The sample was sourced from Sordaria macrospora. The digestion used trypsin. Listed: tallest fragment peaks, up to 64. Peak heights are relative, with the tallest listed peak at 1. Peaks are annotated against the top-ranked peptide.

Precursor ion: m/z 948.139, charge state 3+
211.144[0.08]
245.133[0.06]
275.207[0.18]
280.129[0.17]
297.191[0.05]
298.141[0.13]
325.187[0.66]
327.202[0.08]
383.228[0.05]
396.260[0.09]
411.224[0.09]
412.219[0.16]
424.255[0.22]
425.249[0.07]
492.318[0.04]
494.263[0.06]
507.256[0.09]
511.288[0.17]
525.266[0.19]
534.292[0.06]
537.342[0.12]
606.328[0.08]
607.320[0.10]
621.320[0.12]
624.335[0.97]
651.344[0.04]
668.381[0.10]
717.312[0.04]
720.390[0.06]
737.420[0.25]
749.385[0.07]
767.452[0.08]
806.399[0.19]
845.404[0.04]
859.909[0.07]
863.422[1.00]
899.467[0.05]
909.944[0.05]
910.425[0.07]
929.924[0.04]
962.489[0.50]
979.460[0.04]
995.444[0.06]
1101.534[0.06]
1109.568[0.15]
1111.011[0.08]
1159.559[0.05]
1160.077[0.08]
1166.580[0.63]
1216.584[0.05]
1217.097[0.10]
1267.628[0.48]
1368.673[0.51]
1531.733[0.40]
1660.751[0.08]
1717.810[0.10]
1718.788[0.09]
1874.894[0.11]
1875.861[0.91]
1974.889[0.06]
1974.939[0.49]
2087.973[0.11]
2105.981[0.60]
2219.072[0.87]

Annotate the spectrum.
275.207	y2
534.292	y5
621.320	y6
749.385	y8
806.399	y9
863.422	y10
962.489	y11
1109.568	y12
1166.580	y13
1267.628	y14
1368.673	y15
1531.733	y16
1717.810	y18
1875.861	y20
1974.939	y21
2105.981	y22
2219.072	y23
1159.559	y24 2+
1216.584	y25 2+
298.141	b3
411.224	b4
525.266	b5
624.335	b6
737.420	b7
845.404	y10-H2O
929.924	y20-NH3 2+
979.460	y21-NH3 2+
2087.973	y22-H2O
1101.534	y23-NH3 2+
280.129	b3-H2O
507.256	b5-H2O
606.328	b6-H2O
720.390	b7-NH3
383.228	a4
211.144	int(PL)
245.133	int(LM)
325.187	int(PLN)
327.202	int(LNV)
412.219	int(SPLN)
424.255	int(PLNV)
537.342	int(PLNVL)
668.381	int(PLNVLM)

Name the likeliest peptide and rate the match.
[Acetyl]-ASPLNVLMVGTGEYTTGFVGGGASGSDKK 99%

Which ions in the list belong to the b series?
b3, b4, b5, b6 and b7.